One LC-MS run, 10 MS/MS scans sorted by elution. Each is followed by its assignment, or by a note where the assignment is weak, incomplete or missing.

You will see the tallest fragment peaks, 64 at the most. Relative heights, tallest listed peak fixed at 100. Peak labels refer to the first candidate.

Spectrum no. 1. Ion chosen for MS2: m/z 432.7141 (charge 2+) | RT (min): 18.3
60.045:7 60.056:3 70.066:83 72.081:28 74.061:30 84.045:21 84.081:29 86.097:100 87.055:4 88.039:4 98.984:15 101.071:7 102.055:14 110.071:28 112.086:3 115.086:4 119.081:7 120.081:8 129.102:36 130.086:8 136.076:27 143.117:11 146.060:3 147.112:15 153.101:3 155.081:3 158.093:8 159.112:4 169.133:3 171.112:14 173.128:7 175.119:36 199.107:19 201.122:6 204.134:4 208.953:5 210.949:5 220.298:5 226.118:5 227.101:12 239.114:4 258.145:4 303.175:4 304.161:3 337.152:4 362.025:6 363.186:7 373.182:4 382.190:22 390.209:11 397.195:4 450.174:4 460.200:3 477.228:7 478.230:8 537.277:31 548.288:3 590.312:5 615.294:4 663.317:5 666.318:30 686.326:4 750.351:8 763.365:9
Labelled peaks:
  60.05 imm. S
  70.07 imm. P
  74.06 a1
  84.05 imm. E-H2O
  101.07 imm. Q
  102.06 imm. E
  112.09 imm. R-NH3
  120.08 imm. F
  158.09 y1-NH3
  171.11 a2
  175.12 y1
  199.11 b2
  303.18 y2
  373.18 y3-NH3
  382.19 y6(2+)
  390.21 y3
  537.28 y4
  666.32 y5
  763.37 y6
Proposed peptide: TPEFSQR, near certain, 99%

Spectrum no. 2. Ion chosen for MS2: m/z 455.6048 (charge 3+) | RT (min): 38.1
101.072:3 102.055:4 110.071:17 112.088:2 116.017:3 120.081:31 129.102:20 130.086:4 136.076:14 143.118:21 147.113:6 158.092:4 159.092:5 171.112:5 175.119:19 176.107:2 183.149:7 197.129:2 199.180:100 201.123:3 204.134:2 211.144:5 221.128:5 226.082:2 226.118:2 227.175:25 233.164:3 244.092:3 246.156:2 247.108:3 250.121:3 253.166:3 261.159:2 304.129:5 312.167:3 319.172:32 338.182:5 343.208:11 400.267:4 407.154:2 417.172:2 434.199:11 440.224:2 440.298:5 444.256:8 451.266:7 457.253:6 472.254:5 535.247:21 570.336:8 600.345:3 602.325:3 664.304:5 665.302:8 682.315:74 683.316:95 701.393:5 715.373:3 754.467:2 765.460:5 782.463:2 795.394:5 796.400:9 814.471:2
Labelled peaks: none made
Proposed peptide: not identified

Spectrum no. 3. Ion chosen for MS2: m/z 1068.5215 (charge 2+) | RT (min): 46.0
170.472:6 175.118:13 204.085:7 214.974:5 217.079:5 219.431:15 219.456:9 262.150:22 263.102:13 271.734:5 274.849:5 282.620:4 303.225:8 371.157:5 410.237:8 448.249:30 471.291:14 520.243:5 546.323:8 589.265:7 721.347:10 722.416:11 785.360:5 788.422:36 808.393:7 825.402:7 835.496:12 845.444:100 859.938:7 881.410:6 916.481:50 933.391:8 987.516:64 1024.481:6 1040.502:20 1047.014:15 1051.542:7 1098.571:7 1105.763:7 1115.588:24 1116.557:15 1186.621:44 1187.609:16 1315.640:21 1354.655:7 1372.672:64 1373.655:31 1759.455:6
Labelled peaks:
  175.12 y1
  262.15 y2
  263.10 b2
  448.25 y4
  520.24 b5
  589.27 b6-H2O
  788.42 y8
  845.44 y9
  916.48 y10
  933.39 b9-NH3
  987.52 y11
  1186.62 y13
  1354.66 y15-H2O
  1372.67 y15
Proposed peptide: FDLSGSR[Deamidated]GEAQAAGPSGVSVSR, near certain, 99%

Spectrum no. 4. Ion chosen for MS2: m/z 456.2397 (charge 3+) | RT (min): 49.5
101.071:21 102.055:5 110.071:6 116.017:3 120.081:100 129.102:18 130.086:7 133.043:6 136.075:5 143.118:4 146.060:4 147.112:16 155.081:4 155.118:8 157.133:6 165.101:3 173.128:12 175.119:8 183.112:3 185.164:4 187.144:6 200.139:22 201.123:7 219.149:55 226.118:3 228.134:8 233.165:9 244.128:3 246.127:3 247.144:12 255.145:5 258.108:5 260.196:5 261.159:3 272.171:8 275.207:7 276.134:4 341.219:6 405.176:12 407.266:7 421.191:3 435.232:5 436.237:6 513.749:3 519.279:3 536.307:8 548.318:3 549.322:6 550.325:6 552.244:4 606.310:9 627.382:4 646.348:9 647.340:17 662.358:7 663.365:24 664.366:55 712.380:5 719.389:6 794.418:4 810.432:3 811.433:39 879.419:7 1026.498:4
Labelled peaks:
  101.07 a1
  102.06 imm. E
  120.08 imm. F
  129.10 y1-H2O
  130.09 y1-NH3
  133.04 imm. C(cam)
  147.11 y1
  200.14 a2
  228.13 b2
  275.21 y2
  341.22 b3
  421.19 int. LFC[Carbamidomethyl]
  513.75 y8(2+)
  519.28 y4
  606.31 y5
  719.39 y6
  879.42 y7
  1026.50 y8
Proposed peptide: [Carbamidomethyl]-AVLFC[Carbamidomethyl]LSEDKK, likely, 70%

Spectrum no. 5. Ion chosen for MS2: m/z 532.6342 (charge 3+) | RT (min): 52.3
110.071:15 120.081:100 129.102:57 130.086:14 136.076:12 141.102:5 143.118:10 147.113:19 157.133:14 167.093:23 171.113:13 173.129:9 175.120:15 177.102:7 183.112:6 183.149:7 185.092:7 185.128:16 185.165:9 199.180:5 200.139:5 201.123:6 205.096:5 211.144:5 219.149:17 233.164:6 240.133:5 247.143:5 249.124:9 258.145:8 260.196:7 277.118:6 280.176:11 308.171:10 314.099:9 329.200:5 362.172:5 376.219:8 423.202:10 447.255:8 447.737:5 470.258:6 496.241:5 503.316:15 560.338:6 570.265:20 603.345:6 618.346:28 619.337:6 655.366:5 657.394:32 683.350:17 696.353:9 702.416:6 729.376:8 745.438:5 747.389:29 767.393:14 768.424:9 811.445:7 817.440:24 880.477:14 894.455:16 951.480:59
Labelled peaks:
  110.07 imm. H
  120.08 imm. F
  129.10 y1-H2O
  130.09 y1-NH3
  147.11 y1
  167.09 a1
  258.15 y2-NH3
  280.18 a2
  308.17 b2
  329.20 y6(2+)
  376.22 y3
  423.20 b3
  447.26 y4
  470.26 b7(2+)
  560.34 y5
  570.27 b4
  657.39 y6
  683.35 b5
  768.42 y7-NH3
  811.45 b6
Proposed peptide: [Carbamidomethyl]-HLDFLKQPLATQK, toss-up, 50%; alternatively H[Carbamidomethyl]LDFLKQPLATQK, long shot, 25%
Positional isomers that this scan does not fully resolve.

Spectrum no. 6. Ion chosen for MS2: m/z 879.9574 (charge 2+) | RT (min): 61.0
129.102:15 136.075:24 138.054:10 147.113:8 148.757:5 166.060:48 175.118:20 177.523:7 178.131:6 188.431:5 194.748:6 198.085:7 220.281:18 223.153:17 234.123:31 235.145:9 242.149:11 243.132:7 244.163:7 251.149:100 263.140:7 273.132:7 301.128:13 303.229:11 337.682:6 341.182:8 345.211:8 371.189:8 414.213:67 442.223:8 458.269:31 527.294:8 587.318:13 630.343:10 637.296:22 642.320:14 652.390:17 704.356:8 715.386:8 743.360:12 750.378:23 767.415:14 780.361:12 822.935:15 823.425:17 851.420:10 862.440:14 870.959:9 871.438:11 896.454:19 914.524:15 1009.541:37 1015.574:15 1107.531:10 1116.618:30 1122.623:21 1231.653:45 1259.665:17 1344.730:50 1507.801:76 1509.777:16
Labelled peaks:
  175.12 y1
  243.13 b2
  371.19 b3
  630.34 y10(2+)
  637.30 b5
  652.39 y5
  743.36 b12(2+)
  750.38 b6
  767.42 y6
  823.43 y13(2+)
  870.96 parent-H2O(2+)
  871.44 parent-NH3(2+)
  896.45 y7
  1009.54 y8
  1107.53 b9
  1122.62 y9
  1259.67 y10
Proposed peptide: LEQEHLLEDIAH[Carbamidomethyl]VR, likely, 70%

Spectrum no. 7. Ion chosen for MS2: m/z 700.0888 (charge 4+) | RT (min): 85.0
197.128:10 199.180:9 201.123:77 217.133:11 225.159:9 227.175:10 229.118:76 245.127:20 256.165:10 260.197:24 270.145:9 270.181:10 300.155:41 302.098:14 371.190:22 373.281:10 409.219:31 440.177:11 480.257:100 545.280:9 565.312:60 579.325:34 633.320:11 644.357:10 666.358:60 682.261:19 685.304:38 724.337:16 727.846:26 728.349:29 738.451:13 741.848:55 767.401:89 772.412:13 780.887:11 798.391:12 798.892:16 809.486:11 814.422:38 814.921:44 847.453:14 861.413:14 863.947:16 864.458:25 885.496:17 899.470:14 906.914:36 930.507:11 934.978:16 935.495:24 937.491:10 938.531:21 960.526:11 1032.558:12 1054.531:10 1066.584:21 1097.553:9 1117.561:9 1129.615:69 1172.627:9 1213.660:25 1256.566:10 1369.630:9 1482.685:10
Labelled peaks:
  245.13 y2-NH3
  371.19 int. QEL
  409.22 y3
  480.26 y4
  579.33 y5
  666.36 y6
  767.40 y7
Proposed peptide: ADQELLMYSH[Carbamidomethyl]DNIIC[Carbamidomethyl]GITSVAFSR, long shot, 15%; alternatively [Carbamidomethyl]-ADQELLMYSHDNIIC[Carbamidomethyl]GITSVAFSR, long shot, 10%; alternatively ADQELLM[Carbamidomethyl]YSHDNIIC[Carbamidomethyl]GITSVAFSR, long shot, 10%
Positional isomers that this scan does not fully resolve.

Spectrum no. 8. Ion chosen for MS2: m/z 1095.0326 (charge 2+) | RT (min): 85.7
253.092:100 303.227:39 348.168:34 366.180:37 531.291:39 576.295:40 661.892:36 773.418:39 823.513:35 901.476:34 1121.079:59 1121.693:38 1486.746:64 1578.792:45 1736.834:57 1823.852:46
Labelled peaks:
  253.09 b2
  348.17 b3-H2O
  366.18 b3
  531.29 y4
  773.42 y6
  901.48 y7
  1486.75 y12
  1736.83 y14
  1823.85 y15
Proposed peptide: HDLSSYQDTIQQLENELR, very likely, 90%

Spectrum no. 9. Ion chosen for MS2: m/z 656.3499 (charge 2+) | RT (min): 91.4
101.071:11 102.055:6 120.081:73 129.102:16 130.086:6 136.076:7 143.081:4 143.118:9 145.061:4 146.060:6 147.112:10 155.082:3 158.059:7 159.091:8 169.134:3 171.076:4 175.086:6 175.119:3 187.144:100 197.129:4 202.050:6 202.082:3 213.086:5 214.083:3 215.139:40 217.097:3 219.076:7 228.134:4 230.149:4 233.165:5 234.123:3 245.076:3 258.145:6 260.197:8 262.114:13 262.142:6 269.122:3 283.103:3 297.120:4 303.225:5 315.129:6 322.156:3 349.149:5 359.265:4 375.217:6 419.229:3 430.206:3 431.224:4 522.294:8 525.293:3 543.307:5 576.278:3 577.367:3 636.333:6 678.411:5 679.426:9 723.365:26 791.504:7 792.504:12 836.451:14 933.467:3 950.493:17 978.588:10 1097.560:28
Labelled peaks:
  120.08 imm. F
  129.10 y1-H2O
  130.09 y1-NH3
  147.11 y1
  187.14 a2
  197.13 b2-H2O
  202.08 int. SN
  215.14 b2
  228.13 int. NL
  262.14 y2
  349.15 int. SNF
  522.29 y4
  636.33 y5
  723.37 y6
  836.45 y7
  933.47 y8-NH3
  950.49 y8
  1097.56 y9
Proposed peptide: TLFNLSNFLDK, near certain, 99%

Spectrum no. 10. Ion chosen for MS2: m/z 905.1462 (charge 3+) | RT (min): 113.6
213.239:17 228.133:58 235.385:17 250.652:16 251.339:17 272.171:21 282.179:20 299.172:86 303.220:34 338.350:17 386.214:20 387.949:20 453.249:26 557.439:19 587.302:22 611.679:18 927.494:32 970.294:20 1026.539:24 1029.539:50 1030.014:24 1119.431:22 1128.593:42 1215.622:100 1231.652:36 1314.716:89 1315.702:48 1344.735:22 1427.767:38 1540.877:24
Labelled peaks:
  228.13 b2
  272.17 y2
  299.17 b3
  386.21 y3
  1029.54 y8
  1030.01 y18(2+)
  1128.59 y9
  1215.62 y10
  1314.72 y11
  1427.77 y12
  1540.88 y13
Proposed peptide: INALTAASEAAC[Carbamidomethyl]LIVSVDETIK[Carbamidomethyl]NPR, long shot, 20%; alternatively INALTAASEAAC[Carbamidomethyl]LIVSVDE[Carbamidomethyl]TIKNPR, long shot, 10%; alternatively INALTAASEAAC[Carbamidomethyl]LIVSVD[Carbamidomethyl]ETIKNPR, long shot, 5%
Positional isomers that this scan does not fully resolve.

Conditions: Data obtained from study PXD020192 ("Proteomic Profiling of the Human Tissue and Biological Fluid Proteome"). Sample organism: Homo sapiens. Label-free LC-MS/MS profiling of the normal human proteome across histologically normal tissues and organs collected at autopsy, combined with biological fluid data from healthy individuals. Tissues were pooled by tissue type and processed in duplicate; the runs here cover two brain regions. Sample details: material: medulla oblongata; clinical group: normal. Digestion protease: trypsin. Acquisition details: instrument Q Exactive HF, fragmentation HCD.